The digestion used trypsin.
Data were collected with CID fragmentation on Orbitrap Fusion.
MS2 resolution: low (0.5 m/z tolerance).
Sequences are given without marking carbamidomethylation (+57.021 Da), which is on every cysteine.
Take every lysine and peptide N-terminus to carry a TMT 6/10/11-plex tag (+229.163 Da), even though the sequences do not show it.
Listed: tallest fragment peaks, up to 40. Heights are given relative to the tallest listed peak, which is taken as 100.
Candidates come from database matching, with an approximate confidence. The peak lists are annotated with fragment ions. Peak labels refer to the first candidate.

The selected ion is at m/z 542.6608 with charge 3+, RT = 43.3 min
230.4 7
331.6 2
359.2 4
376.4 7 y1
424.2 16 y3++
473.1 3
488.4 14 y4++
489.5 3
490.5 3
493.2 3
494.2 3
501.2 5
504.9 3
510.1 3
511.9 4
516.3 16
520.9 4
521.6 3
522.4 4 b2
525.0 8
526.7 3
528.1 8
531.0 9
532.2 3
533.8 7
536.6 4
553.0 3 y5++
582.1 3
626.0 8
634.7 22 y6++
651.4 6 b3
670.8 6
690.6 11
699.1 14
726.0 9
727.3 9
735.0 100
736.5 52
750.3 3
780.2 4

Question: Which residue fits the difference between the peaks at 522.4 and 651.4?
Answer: The observed gap, 129.0, agrees with the residue mass of glutamate (E), 129.0.

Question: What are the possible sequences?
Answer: EYEELKK
Conf.: probable, 95%